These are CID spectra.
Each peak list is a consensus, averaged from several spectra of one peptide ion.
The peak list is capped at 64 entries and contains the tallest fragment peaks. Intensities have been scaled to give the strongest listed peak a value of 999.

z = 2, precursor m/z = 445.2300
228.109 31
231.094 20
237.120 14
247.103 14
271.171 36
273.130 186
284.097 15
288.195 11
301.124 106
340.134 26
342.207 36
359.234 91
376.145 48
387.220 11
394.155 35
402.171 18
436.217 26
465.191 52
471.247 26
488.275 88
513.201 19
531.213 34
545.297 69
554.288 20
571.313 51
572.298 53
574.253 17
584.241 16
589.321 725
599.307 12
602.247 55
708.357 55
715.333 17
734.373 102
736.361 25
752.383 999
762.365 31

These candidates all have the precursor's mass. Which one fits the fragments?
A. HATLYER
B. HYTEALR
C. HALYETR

B; HYTEALR. Matched b and y fragment ions: 2 for A, 10 for B and 2 for C.

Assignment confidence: high
Fragment annotation: {"752.383": "y6", "589.321": "y5", "273.130": "a2", "301.124": "b2", "734.373": "y6-18", "359.234": "y3", "488.275": "y4", "602.247": "b5", "572.298": "y5-17", "465.191": "internal-YTEA", "571.313": "y5-18", "376.145": "internal-YTE-18", "271.171": "y2-17", "342.207": "y3-17", "394.155": "internal-YTE", "531.213": "b4", "471.247": "y4-17", "436.217": "prec-18(2+)", "231.094": "internal-TE", "513.201": "b4-18", "402.171": "b3", "574.253": "a5", "715.333": "b6", "584.241": "b5-18", "288.195": "y2"}